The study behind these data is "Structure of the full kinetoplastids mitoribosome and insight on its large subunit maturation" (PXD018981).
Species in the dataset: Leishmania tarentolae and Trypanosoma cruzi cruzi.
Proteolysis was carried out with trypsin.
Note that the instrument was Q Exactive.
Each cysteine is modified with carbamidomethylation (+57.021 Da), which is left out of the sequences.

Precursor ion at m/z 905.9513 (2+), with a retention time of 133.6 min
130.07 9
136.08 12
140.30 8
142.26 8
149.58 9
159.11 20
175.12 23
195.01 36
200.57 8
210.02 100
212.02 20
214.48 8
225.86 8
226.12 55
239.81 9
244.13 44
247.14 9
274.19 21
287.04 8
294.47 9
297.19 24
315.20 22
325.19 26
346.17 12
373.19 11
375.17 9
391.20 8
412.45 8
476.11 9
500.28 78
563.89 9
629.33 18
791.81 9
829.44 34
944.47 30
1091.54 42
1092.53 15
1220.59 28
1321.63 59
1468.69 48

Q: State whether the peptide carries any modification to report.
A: None to report.

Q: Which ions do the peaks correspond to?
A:
y1	175.12
y2	274.19
y4	500.28
y5	629.33
y7	829.44
y8	944.47
y9	1091.54
y10	1220.59
y11	1321.63
y12	1468.69
b3	244.13
b3-H2O	226.12
b4-H2O	325.19
internal VF	247.14
internal GSVF	391.20

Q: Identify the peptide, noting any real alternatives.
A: VGSVFTEFDSLEPEVR
Confidence: 99%